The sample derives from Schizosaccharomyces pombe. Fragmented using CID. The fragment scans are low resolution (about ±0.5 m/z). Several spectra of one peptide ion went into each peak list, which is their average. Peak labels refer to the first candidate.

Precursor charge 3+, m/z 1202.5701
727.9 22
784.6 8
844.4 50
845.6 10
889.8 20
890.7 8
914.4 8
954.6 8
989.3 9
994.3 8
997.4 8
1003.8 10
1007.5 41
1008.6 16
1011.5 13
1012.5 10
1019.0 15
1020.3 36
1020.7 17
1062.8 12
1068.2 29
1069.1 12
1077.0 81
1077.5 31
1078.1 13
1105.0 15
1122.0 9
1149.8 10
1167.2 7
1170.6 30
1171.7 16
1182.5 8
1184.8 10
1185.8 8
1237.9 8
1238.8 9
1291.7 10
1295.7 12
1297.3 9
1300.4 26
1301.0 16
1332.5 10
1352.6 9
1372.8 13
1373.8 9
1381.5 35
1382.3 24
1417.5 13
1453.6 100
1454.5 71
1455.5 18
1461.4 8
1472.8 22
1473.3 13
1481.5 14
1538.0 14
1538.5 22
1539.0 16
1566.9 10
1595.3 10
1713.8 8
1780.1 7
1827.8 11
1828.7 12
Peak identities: 844.4: y8, 1007.5: y9 +Y, 1170.6: y10 +Y, 1453.6: y12 +PW, 1566.9: y13 +L, 889.8: y15++ +PD, 1237.9: y21++, 1352.6: y23++ +DD, 1417.5: y24++ +E, 1481.5: y25++ +E, 1538.5: y26++ +L, 1461.4: b13, 1713.8: b15 +HD, 1827.8: b16 +N, 914.4: b16++, 1020.3: b18++ +PD, 1077.0: b19++ +L, 1300.4: b22++ +PWY, 1381.5: b23++ +Y, 1472.8: y25-H2O++, 1011.5: b18-H2O++, 1372.8: b23-H2O++, 845.6: y8 isotope, 1008.6: y9 isotope, 1171.7: y10 isotope, 1454.5: y12 isotope, 1828.7: b16 isotope
Candidate peptides: {"VGFNLLEEDDLTDHDNPDLPWYYPLTGDITK": "fairly high, 90%"}
Formula: C164H237N37O55
Calculated mass: 3604.6886 Da
Share of listed intensity explained: 60%
Organism: Schizosaccharomyces pombe
Order taken from the database: V1-L5, L11-D13, H14-D15, P17-D18, P20-W21, P24-K31